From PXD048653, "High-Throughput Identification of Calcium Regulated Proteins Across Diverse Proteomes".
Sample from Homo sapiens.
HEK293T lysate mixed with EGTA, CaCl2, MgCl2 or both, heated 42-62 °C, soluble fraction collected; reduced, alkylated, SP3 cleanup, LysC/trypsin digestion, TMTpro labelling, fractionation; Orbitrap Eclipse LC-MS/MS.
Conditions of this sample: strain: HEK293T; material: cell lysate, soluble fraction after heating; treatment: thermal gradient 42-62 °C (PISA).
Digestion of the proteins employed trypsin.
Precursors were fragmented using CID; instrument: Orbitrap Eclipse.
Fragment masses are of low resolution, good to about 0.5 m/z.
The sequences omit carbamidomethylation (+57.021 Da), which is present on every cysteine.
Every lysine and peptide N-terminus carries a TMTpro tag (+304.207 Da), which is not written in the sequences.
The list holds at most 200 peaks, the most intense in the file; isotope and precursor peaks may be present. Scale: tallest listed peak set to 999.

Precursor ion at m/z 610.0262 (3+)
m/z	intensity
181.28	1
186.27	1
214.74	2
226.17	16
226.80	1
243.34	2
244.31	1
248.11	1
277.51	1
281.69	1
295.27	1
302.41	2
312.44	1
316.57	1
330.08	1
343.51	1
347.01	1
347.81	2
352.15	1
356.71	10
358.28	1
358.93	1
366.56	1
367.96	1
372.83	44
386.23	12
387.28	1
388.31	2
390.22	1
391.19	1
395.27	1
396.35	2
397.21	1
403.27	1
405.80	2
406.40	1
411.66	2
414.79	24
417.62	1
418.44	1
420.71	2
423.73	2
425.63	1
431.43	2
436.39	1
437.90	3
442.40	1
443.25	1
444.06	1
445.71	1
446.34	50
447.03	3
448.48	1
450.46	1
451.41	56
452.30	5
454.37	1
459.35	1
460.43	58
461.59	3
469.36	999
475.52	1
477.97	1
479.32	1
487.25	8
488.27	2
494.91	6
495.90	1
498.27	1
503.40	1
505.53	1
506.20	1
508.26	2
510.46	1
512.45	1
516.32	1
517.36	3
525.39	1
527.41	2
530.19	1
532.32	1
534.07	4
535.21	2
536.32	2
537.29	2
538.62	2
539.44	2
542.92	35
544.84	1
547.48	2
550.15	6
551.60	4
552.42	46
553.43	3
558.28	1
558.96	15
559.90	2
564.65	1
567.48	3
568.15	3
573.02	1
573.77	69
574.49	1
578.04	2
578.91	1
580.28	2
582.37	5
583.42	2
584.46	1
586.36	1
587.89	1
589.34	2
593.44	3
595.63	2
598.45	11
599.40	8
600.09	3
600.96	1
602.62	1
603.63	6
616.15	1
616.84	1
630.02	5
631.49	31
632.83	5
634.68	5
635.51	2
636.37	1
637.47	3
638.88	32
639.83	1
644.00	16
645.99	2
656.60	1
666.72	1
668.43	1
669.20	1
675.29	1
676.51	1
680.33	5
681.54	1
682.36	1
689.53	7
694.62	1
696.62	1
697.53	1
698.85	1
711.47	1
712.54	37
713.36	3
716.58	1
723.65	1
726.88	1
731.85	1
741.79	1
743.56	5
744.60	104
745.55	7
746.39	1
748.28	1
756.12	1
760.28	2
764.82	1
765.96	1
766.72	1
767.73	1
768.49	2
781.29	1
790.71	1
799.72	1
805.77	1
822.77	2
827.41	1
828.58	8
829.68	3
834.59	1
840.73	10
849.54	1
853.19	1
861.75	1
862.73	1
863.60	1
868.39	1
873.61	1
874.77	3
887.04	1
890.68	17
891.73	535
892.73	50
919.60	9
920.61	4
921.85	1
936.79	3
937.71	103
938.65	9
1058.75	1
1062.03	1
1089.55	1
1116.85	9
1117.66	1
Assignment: IVNLFPQCTK
P(correct): 99%
Modifications: only the fixed ones; Molecular formula: C71[13C]14H140N16[15N]4O21S; Calculated mass: 1827.0574 Da; Precursor error: -0.3 ppm; Species: Homo sapiens; Neutral mass: 1827.057 Da
Explained peaks:
451.41,y1
552.42,y2
712.54,y3
937.71,y5
469.36,y5++
542.92,y6++
631.49,b3
744.60,b4
372.83,b4++
891.73,b5
446.34,b5++
638.88,b8++
460.43,y5-H2O++
452.30,y1 isotope
553.43,y2 isotope
713.36,y3 isotope
745.55,b4 isotope
892.73,b5 isotope
938.65,y5 isotope